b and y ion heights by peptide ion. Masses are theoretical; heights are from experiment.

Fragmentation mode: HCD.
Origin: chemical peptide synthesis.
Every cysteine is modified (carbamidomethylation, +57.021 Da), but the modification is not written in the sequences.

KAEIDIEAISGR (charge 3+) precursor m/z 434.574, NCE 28
175.1190:7 "y1"
200.1394:1 "b2"
216.6319:9 "y4²⁺"
232.1404:15 "y2"
252.1505:2 "y5²⁺"
279.1501:2 "b5²⁺"
319.1725:100 "y3"
329.1819:4 "b3"
335.6921:1 "b6²⁺"
400.2134:4 "b7²⁺"
432.2565:64 "y4"
442.2660:9 "b4"
503.2936:100 "y5"
557.2930:79 "b5"
632.3362:32 "y6"
670.3770:55 "b6"
799.4196:34 "b7"
870.4567:28 "b8"

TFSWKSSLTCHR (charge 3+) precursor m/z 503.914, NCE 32
175.1190:33 "y1"
249.1234:29 "b2"
287.1317:12 "y4²⁺"
312.1779:18 "y2"
336.1554:3 "b3"
430.7058:3 "y7²⁺"
472.2085:31 "y3"
494.7533:32 "y8²⁺"
573.2562:57 "y4"
587.7929:16 "y9²⁺"
631.3090:62 "y10²⁺"
686.3403:14 "y5"
704.8431:18 "y11²⁺"
773.3723:33 "y6"
824.3937:12 "b7"
860.4043:100 "y7"
988.4993:22 "y8"

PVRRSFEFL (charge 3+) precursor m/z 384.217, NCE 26
132.1019:10 "y1"
279.1703:1 "y2"
372.2192:3 "b6²⁺"
436.7405:100 "b7²⁺"
510.2747:34 "b8²⁺"